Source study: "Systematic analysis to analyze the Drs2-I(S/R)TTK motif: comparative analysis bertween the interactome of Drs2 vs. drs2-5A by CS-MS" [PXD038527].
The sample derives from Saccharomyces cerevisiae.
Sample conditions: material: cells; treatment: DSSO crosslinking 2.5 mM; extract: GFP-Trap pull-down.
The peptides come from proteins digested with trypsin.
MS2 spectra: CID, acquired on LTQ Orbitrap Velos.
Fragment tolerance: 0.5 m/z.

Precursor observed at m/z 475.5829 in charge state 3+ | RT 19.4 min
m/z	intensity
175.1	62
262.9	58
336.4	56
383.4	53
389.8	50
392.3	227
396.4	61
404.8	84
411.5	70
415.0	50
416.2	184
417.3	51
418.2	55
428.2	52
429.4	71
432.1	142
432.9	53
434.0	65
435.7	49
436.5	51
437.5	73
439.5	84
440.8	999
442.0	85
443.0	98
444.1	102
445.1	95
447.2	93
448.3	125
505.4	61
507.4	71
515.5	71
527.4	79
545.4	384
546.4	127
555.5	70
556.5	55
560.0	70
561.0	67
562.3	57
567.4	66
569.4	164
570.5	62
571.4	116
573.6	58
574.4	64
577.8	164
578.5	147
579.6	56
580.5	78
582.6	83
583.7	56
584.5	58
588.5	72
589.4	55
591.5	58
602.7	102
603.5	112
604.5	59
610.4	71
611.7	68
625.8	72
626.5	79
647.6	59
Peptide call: NRPRPSGN(+0.98)EGAIR
Probability correct: 95%
Theoretical neutral mass: 1423.7280 Da; Intensity explained: 33%; Bond coverage: 5 of 12; Source protein: Suppressor protein STM1 (STM1, P39015); Position in protein: 50-62; Taxon: Saccharomyces cerevisiae; Precursor neutral mass: 1423.727 Da; Order taken from the database: N1-R2, P3-N8, G10-A11
Peak labels:
y1 175.1
y4 416.2
y4 M+1 417.3
b8^2 440.8
y5 545.4
y5 M+1 546.4
b11^2 569.4
y11^2 577.8